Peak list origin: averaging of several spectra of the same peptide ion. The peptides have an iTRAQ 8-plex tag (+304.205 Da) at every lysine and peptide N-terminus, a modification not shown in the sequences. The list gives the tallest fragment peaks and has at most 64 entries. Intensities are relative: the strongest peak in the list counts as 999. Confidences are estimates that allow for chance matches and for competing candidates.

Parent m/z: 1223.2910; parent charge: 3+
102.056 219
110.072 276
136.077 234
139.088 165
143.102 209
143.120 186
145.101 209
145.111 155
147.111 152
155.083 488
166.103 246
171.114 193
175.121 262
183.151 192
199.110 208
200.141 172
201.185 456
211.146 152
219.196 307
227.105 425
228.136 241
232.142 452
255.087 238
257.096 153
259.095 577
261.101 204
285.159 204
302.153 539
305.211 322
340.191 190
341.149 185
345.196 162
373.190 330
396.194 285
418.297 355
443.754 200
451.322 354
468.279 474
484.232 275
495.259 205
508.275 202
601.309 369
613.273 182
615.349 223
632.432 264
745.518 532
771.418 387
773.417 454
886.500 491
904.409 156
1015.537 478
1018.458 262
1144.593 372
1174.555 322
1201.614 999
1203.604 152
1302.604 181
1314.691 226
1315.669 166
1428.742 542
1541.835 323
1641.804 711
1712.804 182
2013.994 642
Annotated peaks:
y1: 175.121
y2: 232.142
y4: 484.232
y5: 613.273
y8: 1018.458
y10: 1174.555
y11: 1302.604
y14: 1641.804
y15: 1712.804
y18: 2013.994
b1: 468.279
b2: 615.349
b4: 773.417
b5: 886.500
b6: 1015.537
b7: 1144.593
b8: 1201.614
b9: 1314.691
b10: 1428.742
b11: 1541.835
internal GI-28: 143.120
internal PG: 155.083
internal GI: 171.114
internal LP-28: 183.151
internal PE-28: 199.110
internal IN-28: 200.141
internal LP: 211.146
internal PE: 227.105
internal IN: 228.136
internal EE: 259.095
internal GIN: 285.159
internal PGF: 302.153
internal PEL: 340.191
internal PGFA: 373.190
immonium E: 102.056
immonium H: 110.072
immonium Y: 136.077
intact tag: 305.211
First choice: YFSALEEGINLLPGFAPELQGVYIEEHDGR
Match probability: 99%
Calculated mass: 3666.8513 Da
Backbone bonds with an ion: 20 of 29
From protein: Inducible ornithine decarboxylase (speF, P24169)
Position in protein: 680-709
Order not fixed by the main ion series: S3-A4, P13-F15, P17-L19, G21-V22, Y23-E25, H27-D28

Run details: Sample species: Escherichia coli. Fragmentation = HCD.